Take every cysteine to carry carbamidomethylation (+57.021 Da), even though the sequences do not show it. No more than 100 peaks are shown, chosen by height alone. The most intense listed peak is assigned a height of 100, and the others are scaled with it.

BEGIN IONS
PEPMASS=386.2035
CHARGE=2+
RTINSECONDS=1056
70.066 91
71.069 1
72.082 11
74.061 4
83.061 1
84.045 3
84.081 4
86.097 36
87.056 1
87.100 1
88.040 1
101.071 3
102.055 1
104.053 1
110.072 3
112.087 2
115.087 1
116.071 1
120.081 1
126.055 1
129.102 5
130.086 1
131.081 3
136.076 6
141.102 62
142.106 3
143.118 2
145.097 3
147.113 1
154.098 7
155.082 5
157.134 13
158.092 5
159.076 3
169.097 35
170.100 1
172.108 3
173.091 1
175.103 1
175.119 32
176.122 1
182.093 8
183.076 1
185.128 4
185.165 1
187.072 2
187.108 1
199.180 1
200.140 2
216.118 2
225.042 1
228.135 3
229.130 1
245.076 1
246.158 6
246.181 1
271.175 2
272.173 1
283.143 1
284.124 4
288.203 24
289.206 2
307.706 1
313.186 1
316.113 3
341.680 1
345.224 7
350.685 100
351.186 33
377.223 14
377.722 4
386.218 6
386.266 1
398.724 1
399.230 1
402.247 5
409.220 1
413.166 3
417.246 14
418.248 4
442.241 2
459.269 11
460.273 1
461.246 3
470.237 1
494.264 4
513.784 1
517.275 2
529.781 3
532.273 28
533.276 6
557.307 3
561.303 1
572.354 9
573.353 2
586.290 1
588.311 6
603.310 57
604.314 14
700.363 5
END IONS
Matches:
  APADELR (moderate, 80%)
  APADEIR (very low, 15%)
Neutral mass: 770.392 Da
Annotation for the first candidate:
- 70.066: P immonium
- 71.069: P immonium isotope
- 84.045: E-H2O immonium
- 86.097: L/I immonium
- 87.100: L/I immonium isotope
- 88.040: D immonium
- 102.055: E immonium
- 112.087: R-NH3 immonium
- 141.102: a2+
- 142.106: a2+ isotope
- 158.092: y1-NH3+
- 159.076: int. AD-CO
- 169.097: b2+
- 170.100: b2+ isotope
- 175.119: y1+
- 176.122: y1+ isotope
- 187.072: int. AD
- 245.076: int. DE
- 271.175: y2-NH3+
- 284.124: int. PAD
- 288.203: y2+
- 289.206: y2+ isotope
- 316.113: int. ADE
- 341.680: y6-H2O++
- 350.685: y6++
- 351.186: y6++ isotope
- 413.166: int. PADE
- 417.246: y3+
- 418.248: y3+ isotope
- 532.273: y4+
- 533.276: y4+ isotope
- 603.310: y5+
- 604.314: y5+ isotope
- 700.363: y6+
Likely interfering peptide: QALNVAR [z=2] - y2+ 246.158, b3+ 313.186, y3+ 345.224, y4+ 459.269, y5+ 572.354

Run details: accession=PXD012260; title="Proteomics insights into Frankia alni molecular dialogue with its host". The sample material stems from Frankia alni ACN14a. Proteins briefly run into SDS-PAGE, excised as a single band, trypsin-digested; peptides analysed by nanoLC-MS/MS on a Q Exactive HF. Experimental condition: strain: ACN14a. Peptides were generated by digestion with trypsin.